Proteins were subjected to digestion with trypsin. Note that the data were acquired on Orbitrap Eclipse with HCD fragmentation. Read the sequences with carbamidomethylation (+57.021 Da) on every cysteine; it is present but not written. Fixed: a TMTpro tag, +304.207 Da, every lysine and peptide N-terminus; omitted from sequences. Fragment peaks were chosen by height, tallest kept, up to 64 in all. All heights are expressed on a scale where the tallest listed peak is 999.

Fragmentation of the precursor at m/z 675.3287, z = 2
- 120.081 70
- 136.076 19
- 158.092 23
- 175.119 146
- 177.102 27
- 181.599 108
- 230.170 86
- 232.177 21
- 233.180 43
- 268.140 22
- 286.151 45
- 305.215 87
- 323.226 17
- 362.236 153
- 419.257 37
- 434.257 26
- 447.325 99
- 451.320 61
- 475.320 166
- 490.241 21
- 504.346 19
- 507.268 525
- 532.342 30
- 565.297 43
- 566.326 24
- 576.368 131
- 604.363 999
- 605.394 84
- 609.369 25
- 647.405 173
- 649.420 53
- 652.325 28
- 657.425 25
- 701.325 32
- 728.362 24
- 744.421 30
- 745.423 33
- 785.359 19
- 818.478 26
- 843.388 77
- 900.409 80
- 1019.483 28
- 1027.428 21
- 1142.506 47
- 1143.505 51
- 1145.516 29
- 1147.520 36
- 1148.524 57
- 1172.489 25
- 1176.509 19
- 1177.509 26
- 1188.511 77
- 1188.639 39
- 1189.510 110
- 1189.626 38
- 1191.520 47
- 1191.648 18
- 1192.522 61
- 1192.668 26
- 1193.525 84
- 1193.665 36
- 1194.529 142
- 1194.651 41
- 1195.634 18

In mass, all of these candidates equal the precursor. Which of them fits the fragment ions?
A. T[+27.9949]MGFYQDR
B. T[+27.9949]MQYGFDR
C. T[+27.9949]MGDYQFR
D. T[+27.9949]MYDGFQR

D.

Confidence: 90%
Annotated peaks:
imm F: 120.081
imm Y: 136.076
y1-NH3: 158.092
y1: 175.119
y2-NH3: 286.151
intact tag: 305.215
b1: 434.257
y4-NH3: 490.241
y4: 507.268
b2: 565.297
b3: 728.362
y6: 785.359
b4: 843.388
b5: 900.409